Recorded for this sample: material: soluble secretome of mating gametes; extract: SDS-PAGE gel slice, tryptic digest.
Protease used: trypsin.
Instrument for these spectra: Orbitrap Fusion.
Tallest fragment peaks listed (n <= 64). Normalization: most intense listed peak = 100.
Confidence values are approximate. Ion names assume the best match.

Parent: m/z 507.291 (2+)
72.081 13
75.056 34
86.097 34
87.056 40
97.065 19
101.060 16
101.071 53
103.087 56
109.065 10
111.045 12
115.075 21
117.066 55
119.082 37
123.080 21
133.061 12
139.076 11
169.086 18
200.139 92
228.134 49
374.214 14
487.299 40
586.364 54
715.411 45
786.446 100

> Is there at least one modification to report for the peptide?
No, none to report.

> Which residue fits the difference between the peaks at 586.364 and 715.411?
Observed 129.047, residue mass 129.043, matched to glutamate (E).

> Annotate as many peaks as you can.
m/z 374.214: y4
m/z 487.299: y5
m/z 586.364: y6
m/z 715.411: y7
m/z 786.446: y8
m/z 228.134: b2
m/z 87.056: a1
m/z 200.139: a2
m/z 72.081: imm. V
m/z 86.097: imm. L/I

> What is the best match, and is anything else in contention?
* NLAEVIAAGR (confidence 99%)

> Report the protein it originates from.
Uncharacterized protein (CHLRE_02g143050v5, A8J0R4), residues 50 to 59.